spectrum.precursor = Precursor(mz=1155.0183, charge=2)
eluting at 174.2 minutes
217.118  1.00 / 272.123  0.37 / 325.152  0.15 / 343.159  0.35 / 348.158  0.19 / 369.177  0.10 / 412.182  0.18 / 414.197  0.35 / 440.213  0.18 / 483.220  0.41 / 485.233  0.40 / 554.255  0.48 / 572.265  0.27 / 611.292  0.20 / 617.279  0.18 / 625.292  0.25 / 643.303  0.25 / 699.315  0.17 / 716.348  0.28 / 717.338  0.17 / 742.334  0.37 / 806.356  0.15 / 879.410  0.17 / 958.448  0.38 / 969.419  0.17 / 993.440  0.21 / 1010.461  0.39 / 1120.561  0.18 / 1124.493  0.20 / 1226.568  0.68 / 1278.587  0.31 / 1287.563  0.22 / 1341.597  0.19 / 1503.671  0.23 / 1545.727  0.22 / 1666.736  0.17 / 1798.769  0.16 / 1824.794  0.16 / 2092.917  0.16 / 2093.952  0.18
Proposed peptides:
1. AAEAAASAYYNPGNPHNVYMPT	99%
Modified residues: none
Formula: C102H145N27O33S
Theoretical neutral mass: 2308.0219 Da
Precursor mass error: +0.1 ppm
Explained intensity: 67%
Precursor neutral mass: 2308.022 Da
Peak labels: y_2 217.118, y_3 348.158, y_8 958.448, y_11 1226.568, y_13 1503.671, y_14 1666.736, y_16 1824.794, b_3 272.123, b_4 343.159, b_5 414.197, b_6 485.233, b_7 572.265, b_8 643.303, b_9 806.356, b_10 969.419, b_20 2092.917, y_19-18^2+ 1010.461, b_4-18 325.152, b_7-18 554.255, b_8-18 625.292, int PHNVY 611.292, int PGNPHN 617.279, int PHNVYM 742.334

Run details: Taxon: Homo sapiens. Recorded for this sample: material: peripheral blood mononuclear cell nuclear extract; treatment: none (nuclear proteome); extract: nuclear extract, FASP digest; method: label-free, SAX fractionation; fraction: SAX pH 8. Fragmentation was carried out by HCD.